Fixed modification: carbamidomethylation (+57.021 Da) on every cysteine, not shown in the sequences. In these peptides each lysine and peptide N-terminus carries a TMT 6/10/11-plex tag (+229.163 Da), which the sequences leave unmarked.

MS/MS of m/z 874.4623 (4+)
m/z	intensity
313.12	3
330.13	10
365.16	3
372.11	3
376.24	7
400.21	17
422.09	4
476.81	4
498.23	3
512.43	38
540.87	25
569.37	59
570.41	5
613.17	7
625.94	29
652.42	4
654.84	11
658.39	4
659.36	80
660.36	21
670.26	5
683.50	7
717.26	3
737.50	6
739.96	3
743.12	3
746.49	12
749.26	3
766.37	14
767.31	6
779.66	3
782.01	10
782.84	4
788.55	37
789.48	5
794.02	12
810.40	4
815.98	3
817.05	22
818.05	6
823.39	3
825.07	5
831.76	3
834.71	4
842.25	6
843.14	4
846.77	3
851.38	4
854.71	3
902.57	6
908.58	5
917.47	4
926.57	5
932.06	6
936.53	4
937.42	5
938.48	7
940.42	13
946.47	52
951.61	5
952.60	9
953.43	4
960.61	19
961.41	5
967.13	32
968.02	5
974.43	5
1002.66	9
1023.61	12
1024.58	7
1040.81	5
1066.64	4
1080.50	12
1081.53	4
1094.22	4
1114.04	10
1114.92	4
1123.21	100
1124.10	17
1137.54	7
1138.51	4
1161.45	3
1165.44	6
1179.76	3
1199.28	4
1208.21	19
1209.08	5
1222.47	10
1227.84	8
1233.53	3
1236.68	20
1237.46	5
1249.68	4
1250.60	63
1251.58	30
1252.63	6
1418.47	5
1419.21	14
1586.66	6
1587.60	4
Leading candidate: GIP[Oxidation]GPVGEQGLP[Oxidation]GAAGQDGPP[Oxidation]GPMGPPGLP[Oxidation]GLK
Confidence in the match: 70%
Peak assignments:
mz,ion
330.13,y4++
372.11,a2+
376.24,y1+
400.21,b2+
512.43,y8++
540.87,y9++ or b9++
569.37,b10++
625.94,b11++
654.84,y11++
659.36,y4+
660.36,y4+ iso1
746.49,b14++
766.37,b6+
767.31,b6+ iso1
782.01,b15++
788.55,y14++
810.40,b16++
817.05,y15++
823.39,b7+
926.57,y7+
938.48,y17++
952.60,b8+
953.43,b8+ iso1
960.61,b19++
967.13,y18++
1002.66,y19++
1023.61,y8+
1024.58,y8+ iso1
1066.64,y21++
1080.50,b9+ or y9+
1114.04,y22-H2O++
1123.21,y22++
1137.54,b10+
1138.51,b10+ iso1
1208.21,y24++ or b24++
1236.68,b25++
1250.60,b11+
1251.58,b11+ iso1

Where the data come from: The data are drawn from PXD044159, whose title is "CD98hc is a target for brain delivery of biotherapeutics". The sample was taken from Homo sapiens. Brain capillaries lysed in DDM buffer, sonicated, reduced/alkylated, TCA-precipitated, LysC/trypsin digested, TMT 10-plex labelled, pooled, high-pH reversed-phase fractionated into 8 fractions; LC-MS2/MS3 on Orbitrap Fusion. Proteins were digested with trypsin. Acquisition: CID on Orbitrap Fusion. Expect fragment mass errors of up to 0.5 m/z.